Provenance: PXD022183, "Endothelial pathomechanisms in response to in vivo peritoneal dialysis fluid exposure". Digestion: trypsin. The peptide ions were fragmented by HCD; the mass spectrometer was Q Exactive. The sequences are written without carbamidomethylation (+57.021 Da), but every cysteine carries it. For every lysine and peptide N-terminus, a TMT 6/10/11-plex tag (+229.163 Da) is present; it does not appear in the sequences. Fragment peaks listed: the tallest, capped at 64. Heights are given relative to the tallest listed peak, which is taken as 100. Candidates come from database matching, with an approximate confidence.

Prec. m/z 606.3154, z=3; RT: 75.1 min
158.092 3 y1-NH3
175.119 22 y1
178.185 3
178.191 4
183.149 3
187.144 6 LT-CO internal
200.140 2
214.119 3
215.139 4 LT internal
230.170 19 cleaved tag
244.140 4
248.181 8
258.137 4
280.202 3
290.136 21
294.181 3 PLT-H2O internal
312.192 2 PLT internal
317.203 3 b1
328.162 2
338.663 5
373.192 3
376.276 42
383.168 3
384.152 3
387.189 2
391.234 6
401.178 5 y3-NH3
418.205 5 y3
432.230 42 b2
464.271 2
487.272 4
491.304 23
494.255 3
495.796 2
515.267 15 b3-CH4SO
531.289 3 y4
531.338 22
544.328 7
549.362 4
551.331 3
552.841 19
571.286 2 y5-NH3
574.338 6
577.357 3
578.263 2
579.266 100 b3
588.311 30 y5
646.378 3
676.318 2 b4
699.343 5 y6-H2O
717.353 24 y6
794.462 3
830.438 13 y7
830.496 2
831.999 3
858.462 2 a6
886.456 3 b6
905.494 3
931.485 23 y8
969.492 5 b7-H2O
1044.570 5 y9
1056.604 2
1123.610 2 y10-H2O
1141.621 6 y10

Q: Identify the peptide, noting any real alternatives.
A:
1. SDM(+15.99)PPLTLEGIQDR, very high